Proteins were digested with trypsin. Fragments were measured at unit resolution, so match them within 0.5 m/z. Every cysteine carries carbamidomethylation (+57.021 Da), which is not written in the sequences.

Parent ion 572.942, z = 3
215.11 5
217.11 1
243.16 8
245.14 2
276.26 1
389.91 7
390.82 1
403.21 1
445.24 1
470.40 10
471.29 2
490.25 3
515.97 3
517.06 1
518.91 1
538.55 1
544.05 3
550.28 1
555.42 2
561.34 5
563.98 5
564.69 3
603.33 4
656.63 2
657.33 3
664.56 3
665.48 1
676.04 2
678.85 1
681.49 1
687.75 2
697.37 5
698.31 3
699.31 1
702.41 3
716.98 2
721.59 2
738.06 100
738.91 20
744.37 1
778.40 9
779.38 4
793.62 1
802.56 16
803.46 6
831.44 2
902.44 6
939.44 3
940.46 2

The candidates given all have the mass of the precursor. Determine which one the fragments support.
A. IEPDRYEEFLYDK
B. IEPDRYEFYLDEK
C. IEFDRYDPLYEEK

The answer is IEFDRYDPLYEEK, option C.

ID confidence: 99%
Ions assigned: a2 at 215.11, b2 at 243.16, y6(2+) at 389.91, b7(2+) at 470.40, y10(2+) at 664.56, y11(2+) at 738.06, y6 at 778.40, y6 isotope at 779.38, y12(2+) at 802.56, b7 at 939.44, b7 isotope at 940.46